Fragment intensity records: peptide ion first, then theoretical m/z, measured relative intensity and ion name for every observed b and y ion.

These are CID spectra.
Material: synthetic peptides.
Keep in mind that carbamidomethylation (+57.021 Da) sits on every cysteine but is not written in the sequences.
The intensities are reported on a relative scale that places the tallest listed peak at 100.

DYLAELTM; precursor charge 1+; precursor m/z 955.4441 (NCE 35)
<pre>
  392.182, 3 b3
  463.219, 2 b4
  493.233, 3 y4
  564.270, 5 y5
  592.261, 18 b5
  677.354, 11 y6
  705.345, 79 b6
  806.393, 100 b7
  840.417, 2 y7
</pre>

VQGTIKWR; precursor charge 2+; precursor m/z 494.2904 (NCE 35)
<pre>
  175.119, 7 y1
  228.134, 19 b2
  285.156, 4 b3
  361.198, 15 y2
  380.727, 26 y6(2+)
  444.756, 37 y7(2+)
  489.293, 15 y3
  602.377, 15 y4
  703.425, 7 y5
  760.446, 100 y6
  813.462, 7 b7
</pre>

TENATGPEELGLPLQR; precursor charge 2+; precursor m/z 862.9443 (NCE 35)
<pre>
  303.178, 1 y2
  345.140, 1 b3
  416.262, 3 y3
  513.314, 100 y4
  517.225, 4 b5
  574.247, 5 b6
  576.325, 2 y10(2+)
  604.835, 1 y11(2+)
  626.398, 7 y5
  655.359, 5 y12(2+)
  671.299, 1 b7
  683.420, 35 y6
  747.899, 11 y14(2+)
  796.504, 11 y7
  800.342, 3 b8
  812.420, 2 y15(2+)
  925.547, 4 y8
  929.385, 4 b9
  1042.469, 9 b10
  1054.589, 2 y9
  1099.490, 3 b11
  1151.642, 20 y10
  1208.663, 26 y11
  1212.574, 43 b12
  1309.627, 13 b13
  1380.748, 3 y13
  1422.711, 2 b14
  1550.770, 4 b15
</pre>

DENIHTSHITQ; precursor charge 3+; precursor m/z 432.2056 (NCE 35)
<pre>
  147.076, 5 y1
  245.077, 13 b2
  248.124, 5 y2
  249.637, 1 y4(2+)
  359.120, 2 b3
  412.206, 8 y7(2+)
  467.704, 6 b8(2+)
  468.749, 11 y8(2+)
  524.246, 9 b9(2+)
  525.770, 100 y9(2+)
  574.770, 22 b10(2+)
  590.291, 5 y10(2+)
  609.263, 2 b5
  686.347, 2 y6
  934.401, 1 b8
</pre>

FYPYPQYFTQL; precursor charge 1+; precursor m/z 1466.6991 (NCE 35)
<pre>
  508.277, 2 y4
  671.340, 2 y5
  796.366, 13 b6
  896.451, 61 y7
  959.430, 10 b7
  1059.515, 2 y8
  1106.498, 15 b8
  1156.567, 100 y9
  1207.546, 9 b9
  1319.631, 3 y10
  1335.604, 20 b10
</pre>

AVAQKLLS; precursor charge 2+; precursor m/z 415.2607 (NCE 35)
<pre>
  171.113, 32 b2
  219.134, 6 y2
  242.150, 7 b3
  306.197, 2 b6(2+)
  330.208, 29 y6(2+)
  332.218, 2 y3
  362.739, 29 b7(2+)
  370.208, 7 b4
  379.742, 2 y7(2+)
  460.313, 8 y4
  498.303, 2 b5
  588.372, 14 y5
  611.388, 13 b6
  659.409, 100 y6
  724.472, 42 b7
</pre>

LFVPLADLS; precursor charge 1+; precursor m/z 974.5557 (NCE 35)
<pre>
  570.365, 4 b5
  615.335, 85 y6
  641.402, 15 b6
  714.403, 16 y7
  756.429, 17 b7
  861.472, 3 y8
  869.513, 100 b8
</pre>

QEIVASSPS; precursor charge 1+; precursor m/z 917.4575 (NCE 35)
<pre>
  290.135, 1 y3
  371.193, 6 b3
  448.204, 2 y5
  470.261, 11 b4
  541.298, 18 b5
  547.272, 12 y6
  628.330, 20 b6
  660.356, 3 y7
  715.362, 100 b7
  812.415, 4 b8
</pre>

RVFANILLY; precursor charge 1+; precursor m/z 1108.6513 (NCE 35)
<pre>
  403.245, 3 b3
  474.282, 7 b4
  588.325, 25 b5
  701.409, 18 b6
  814.493, 43 b7
  927.577, 100 b8
  952.550, 1 y8
</pre>

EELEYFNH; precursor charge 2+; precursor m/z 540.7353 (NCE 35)
<pre>
  259.092, 5 b2
  270.120, 10 y2
  355.151, 5 y5(2+)
  372.177, 2 b3
  411.693, 20 y6(2+)
  417.188, 58 y3
  476.214, 5 y7(2+)
  501.219, 4 b4
  580.251, 100 y4
  664.282, 2 b5
  709.294, 26 y5
  822.378, 12 y6
</pre>

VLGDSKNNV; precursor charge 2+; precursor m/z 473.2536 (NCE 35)
<pre>
  213.160, 31 b2
  270.181, 3 b3
  385.208, 6 b4
  414.714, 14 b8(2+)
  423.719, 11 y8(2+)
  561.299, 10 y5
  676.326, 3 y6
  714.378, 1 b7
  733.348, 100 y7
  828.421, 3 b8
  846.432, 4 y8
</pre>

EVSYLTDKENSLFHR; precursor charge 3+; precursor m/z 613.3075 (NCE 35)
<pre>
  229.118, 3 b2
  230.127, 2 y3(2+)
  286.669, 2 y4(2+)
  312.178, 6 y2
  330.185, 3 y5(2+)
  387.206, 7 y6(2+)
  451.728, 2 y7(2+)
  459.246, 33 y3
  515.775, 13 y8(2+)
  572.330, 12 y4
  573.289, 21 y9(2+)
  592.298, 3 b5
  623.812, 55 y10(2+)
  633.796, 2 b11(2+)
  659.362, 8 y5
  680.354, 66 y11(2+)
  761.886, 20 y12(2+)
  773.405, 5 y6
  805.402, 100 y13(2+)
  808.372, 1 b7
  832.402, 3 b14(2+)
  902.448, 2 y7
  1065.510, 1 b9
</pre>